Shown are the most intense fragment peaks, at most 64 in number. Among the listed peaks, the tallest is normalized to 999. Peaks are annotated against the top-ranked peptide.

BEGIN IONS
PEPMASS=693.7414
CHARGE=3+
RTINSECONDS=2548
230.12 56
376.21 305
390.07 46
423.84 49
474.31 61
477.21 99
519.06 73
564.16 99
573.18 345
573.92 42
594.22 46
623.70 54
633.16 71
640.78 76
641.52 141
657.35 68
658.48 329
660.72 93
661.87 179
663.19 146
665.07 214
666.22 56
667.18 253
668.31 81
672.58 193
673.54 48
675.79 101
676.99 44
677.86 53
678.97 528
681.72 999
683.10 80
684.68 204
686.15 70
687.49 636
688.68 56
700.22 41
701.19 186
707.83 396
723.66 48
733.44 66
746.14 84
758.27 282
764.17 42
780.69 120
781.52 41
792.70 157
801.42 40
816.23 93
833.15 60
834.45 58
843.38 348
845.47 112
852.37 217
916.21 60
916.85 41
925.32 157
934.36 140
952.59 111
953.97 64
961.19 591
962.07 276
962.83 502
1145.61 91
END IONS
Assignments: b11-H2O++ (843.38), y6++ (573.18), y8-H2O++ (658.48), y1 (376.21), b11++ (852.37), b10-H2O++ (665.07), b6 (934.36), y11++ (845.47), b5-NH3 (816.23), y6 (1145.61), b4 (746.14), b2 (519.06), b3 (633.16), y2 (733.44), y4++ (474.31), y3++ (423.84), b1 (390.07)
Top candidate: [TMT6plex]-C[Carbamidomethyl]ENLSTPTTLK[TMT6plex]K[TMT6plex]
Confidence in the match: 0.99
PTMs: a TMT 6/10/11-plex tag on the N-terminus, carbamidomethylation on C1, a TMT 6/10/11-plex tag on K11 and a TMT 6/10/11-plex tag on K12 | Elemental formula: C82[13C]12H162N19[15N]3O27S | Explained intensity: 25% | Bonds covered: 9 of 11 | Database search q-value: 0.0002 | Taxon: Mus musculus | Neutral mass: 2078.202 Da

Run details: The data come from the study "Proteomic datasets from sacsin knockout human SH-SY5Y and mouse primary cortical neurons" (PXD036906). Organism: Mus musculus. Protein digestion was performed with trypsin. The experiment used CID for fragmentation. Fragment masses are of low resolution, good to about 0.5 m/z.